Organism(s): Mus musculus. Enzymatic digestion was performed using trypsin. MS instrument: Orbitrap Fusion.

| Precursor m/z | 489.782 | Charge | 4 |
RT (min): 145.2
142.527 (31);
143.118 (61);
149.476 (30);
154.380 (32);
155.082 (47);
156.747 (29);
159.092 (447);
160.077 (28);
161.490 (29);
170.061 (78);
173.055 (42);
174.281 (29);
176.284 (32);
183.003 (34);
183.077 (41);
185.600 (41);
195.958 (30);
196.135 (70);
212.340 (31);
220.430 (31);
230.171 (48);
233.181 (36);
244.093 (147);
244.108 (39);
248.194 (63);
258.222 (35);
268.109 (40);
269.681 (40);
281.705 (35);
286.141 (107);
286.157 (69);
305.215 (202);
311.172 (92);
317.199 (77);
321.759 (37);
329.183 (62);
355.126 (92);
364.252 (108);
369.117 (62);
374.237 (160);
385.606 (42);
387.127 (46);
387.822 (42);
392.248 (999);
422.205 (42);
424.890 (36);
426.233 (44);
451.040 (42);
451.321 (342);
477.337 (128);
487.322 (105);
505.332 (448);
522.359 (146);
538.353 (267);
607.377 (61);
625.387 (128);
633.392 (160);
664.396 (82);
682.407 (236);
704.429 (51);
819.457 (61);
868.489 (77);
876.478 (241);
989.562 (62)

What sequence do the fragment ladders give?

Charge 4+ and m/z 489.782 put the neutral mass of the precursor at 1955.099 Da.

Reading from the C-terminal end, the y series starts at water plus a proton (19.018):
y1 451.321: +432.303 = K(+304.21)
y2 538.353: +87.032 = S
y3 625.387: +87.034 = S
y4 682.407: +57.020 = G
y5 868.489: +186.082 = W
The gap from the last y ion to the whole peptide (MH+) is 1087.62, which corresponds to a gap (residues unknown)

The b ions, taken from the N-terminus, build up from a proton (1.007):
b1 392.248: +391.241 = S with the terminal +304.21
b2 505.332: +113.084 = L/I
b3 633.392: +128.060 = Q
b4 704.429: +71.037 = A
b5 819.457: +115.028 = D
b6 876.478: +57.021 = G
b7 989.562: +113.084 = L/I

Between the cleavages of b 989.562 and y 868.489, by the precursor mass: 99.06 = V

Peptide match [TMTpro]-SIQADGLVWGSSK[TMTpro]; calc. mass 1955.097 Da. The ladders do not distinguish L from I.

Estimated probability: 99%
Peak annotations: 159.092 -> W immonium | 173.055 -> internal DG | 244.093 -> internal ADG | 244.108 -> internal WG | 269.681 -> y2²⁺ | 286.141 -> internal DGL | 286.157 -> internal VW | 305.215 -> tag ion | 364.252 -> a1 | 392.248 -> b1 | 426.233 -> y5-NH3²⁺ | 451.321 -> y1 | 477.337 -> a2 | 487.322 -> b2-H2O | 505.332 -> b2 | 538.353 -> y2 | 607.377 -> y3-H2O | 625.387 -> y3 | 633.392 -> b3 | 664.396 -> y4-H2O | 682.407 -> y4 | 704.429 -> b4 | 819.457 -> b5 | 868.489 -> y5 | 876.478 -> b6 | 989.562 -> b7